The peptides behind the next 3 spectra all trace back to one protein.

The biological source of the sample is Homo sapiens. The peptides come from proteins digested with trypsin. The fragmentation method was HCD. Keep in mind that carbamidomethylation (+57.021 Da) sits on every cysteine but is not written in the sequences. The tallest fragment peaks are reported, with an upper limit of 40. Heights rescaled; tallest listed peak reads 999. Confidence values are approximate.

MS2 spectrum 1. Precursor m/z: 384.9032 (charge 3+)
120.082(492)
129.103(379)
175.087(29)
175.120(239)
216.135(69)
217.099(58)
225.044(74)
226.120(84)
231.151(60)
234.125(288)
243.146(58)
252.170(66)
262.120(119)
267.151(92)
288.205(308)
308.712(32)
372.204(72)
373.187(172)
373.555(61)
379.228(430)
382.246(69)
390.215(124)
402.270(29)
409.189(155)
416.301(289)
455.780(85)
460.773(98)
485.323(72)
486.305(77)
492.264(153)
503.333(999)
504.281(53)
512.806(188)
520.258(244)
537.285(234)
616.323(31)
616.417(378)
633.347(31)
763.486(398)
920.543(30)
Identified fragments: 175.120: y1 +R | 288.205: y2 +I | 416.301: y3 +K | 503.333: y4 +S | 252.170: y4(2+) | 616.417: y5 +L | 308.712: y5(2+) | 763.486: y6 +F | 382.246: y6(2+) | 455.780: y7(2+) +F | 512.806: y8(2+) +N | 243.146: b2 +KN | 390.215: b3 +F | 537.285: b4 +F | 485.323: y4-H2O | 486.305: y4-NH3 | 226.120: b2-NH3 | 372.204: b3-H2O | 373.187: b3-NH3 | 520.258: b4-NH3 | 633.347: b5-NH3 | 379.228: parent-NH3(3+) | 216.135: SK internal | 234.125: NF-CO internal | 262.120: NF internal | 409.189: NFF internal | 120.082: imm F
Proposed sequence: KNFFLSKIR (very high)

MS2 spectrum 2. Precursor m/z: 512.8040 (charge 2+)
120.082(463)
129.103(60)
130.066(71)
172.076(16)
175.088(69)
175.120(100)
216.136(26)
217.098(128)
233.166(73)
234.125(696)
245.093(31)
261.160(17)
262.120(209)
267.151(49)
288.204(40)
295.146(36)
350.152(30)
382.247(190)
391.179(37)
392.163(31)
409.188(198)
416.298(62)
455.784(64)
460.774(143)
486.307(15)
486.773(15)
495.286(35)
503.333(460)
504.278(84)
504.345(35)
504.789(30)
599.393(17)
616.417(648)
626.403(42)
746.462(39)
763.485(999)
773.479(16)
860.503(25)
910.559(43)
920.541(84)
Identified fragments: 175.120: y1 +R | 288.204: y2 +I | 416.298: y3 +K | 503.333: y4 +S | 616.417: y5 +L | 763.485: y6 +F | 382.247: y6(2+) | 910.559: y7 +F | 455.784: y7(2+) | 262.120: b2 +NF | 409.188: b3 +F | 486.307: y4-NH3 | 599.393: y5-NH3 | 746.462: y6-NH3 | 245.093: b2-NH3 | 391.179: b3-H2O | 392.163: b3-NH3 | 234.125: a2 | 216.136: SK internal | 233.166: FL-CO internal | 261.160: FL internal | 267.151: FF-CO internal | 295.146: FF internal | 120.082: imm F
Proposed sequence: NFFLSKIR (very high)

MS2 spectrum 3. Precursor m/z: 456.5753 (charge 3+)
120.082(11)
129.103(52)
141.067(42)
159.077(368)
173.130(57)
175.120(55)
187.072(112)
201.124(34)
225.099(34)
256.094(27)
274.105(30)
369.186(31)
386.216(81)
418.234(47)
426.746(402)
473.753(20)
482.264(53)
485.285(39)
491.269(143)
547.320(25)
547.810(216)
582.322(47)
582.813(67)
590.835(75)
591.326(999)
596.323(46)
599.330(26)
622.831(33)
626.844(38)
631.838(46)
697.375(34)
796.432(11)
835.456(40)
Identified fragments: 175.120: y1 +R | 386.216: y3 +PN | 485.285: y4 +V | 599.330: y5 +N | 426.746: y7(2+) +PR | 491.269: y8(2+) +Q(+0.98) | 547.810: y9(2+) +L | 591.326: y10(2+) +S | 626.844: y11(2+) +A | 187.072: b2 +DA | 274.105: b3 +S | 369.186: y3-NH3 | 835.456: y7-NH3 | 418.234: y7-NH3(2+) | 582.322: y10-H2O(2+) | 582.813: y10-NH3(2+) | 256.094: b3-H2O | 159.077: a2 | 173.130: SL-CO internal | 201.124: SL internal
Proposed sequence: DASLQ(+0.98)PRNVPNR (very high)

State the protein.
E3 ubiquitin-protein ligase RNF114 (RNF114, Q9Y508).

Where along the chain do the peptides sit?
KNFFLSKIR (96-104), NFFLSKIR (97-104), DASLQPRNVPNR (127-138).

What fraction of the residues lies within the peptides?
21 of the 228 residues, or 9%.